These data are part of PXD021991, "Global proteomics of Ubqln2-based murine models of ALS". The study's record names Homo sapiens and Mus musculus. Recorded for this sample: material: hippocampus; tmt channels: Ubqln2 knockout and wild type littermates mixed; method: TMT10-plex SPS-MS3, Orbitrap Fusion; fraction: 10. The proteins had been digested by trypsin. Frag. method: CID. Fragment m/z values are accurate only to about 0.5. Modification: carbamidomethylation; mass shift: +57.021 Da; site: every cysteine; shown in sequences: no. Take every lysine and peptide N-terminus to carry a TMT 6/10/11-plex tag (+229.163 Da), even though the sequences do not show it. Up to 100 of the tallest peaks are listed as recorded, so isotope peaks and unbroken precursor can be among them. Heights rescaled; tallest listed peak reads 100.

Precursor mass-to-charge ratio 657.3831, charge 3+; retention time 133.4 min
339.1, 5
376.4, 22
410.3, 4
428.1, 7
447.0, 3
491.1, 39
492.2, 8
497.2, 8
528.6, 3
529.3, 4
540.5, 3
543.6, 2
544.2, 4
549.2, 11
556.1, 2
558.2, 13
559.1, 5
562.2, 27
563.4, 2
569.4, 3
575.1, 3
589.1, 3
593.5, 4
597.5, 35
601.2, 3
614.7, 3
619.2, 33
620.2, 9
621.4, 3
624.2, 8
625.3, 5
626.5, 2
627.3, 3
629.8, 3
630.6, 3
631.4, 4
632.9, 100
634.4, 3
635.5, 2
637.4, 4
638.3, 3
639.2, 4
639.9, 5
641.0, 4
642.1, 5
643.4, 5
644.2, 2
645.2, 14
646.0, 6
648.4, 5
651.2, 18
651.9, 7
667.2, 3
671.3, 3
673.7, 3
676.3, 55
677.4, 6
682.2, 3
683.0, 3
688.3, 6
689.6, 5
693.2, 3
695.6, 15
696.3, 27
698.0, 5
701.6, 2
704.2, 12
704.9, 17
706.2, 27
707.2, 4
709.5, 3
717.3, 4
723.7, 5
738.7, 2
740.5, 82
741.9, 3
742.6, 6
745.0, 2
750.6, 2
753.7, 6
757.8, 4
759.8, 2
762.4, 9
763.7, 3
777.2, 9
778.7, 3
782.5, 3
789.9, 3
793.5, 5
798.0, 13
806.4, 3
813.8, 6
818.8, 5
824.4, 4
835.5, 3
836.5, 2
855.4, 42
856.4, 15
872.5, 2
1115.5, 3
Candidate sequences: {"QALEALPQLASGADK": "99%"}
PTMs: only the fixed ones | Elemental formula: C81[13C]8H150N20[15N]2O27 | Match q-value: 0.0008
Fragment ions: 491.1: y2 | 562.2: y3 | 619.2: y4 | 706.2: y5 | 777.2: y6 | 1115.5: y9 | 558.2: y9++ | 671.3: b4 | 855.4: b6 | 597.5: b9++ | 632.9: b10++ | 676.3: b11++ | 704.9: b12++ | 740.5: b13++ | 549.2: y9-H2O++ | 762.4: y13-H2O++ | 696.3: b12-H2O++ or b12-NH3++ | 798.0: b14++ or y14-H2O++ | 492.2: y2 13C | 563.4: y3 13C | 620.2: y4 13C | 707.2: y5 13C | 856.4: b6 13C